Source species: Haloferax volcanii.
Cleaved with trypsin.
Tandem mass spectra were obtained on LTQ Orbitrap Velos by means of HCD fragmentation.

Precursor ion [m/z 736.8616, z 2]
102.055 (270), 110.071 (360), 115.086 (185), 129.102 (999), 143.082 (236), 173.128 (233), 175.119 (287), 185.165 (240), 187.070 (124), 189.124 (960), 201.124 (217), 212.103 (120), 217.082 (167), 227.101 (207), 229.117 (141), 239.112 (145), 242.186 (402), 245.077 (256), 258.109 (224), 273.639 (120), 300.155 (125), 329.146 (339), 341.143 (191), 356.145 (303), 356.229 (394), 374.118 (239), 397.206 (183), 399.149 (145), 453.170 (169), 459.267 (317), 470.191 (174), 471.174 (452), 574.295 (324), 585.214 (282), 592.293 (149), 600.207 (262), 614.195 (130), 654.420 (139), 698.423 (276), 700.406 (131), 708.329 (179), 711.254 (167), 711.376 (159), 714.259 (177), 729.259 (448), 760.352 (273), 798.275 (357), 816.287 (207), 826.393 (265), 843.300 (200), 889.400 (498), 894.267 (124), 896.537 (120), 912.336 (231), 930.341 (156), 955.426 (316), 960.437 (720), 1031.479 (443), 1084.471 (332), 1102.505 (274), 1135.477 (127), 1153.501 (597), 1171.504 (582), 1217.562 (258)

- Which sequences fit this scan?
  * LKNPEEDEESLVA (near certain, 99%)

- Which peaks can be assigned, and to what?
  - 102.06: imm E
- 189.12: y2
- 242.19: b2
- 341.14: int(NPE)
- 356.15: int(PEE)
- 356.23: b3
- 374.12: int(EED)
- 470.19: int(NPEE)
- 471.17: int(PEED)
- 711.38: b6
- 729.26: int(PEEDEE)
- 826.39: b7
- 955.43: b8
- 1084.47: b9
- 1153.50: b10-H2O
- 1171.50: b10

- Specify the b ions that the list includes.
  b2, b3, b6, b7, b8, b9 and b10.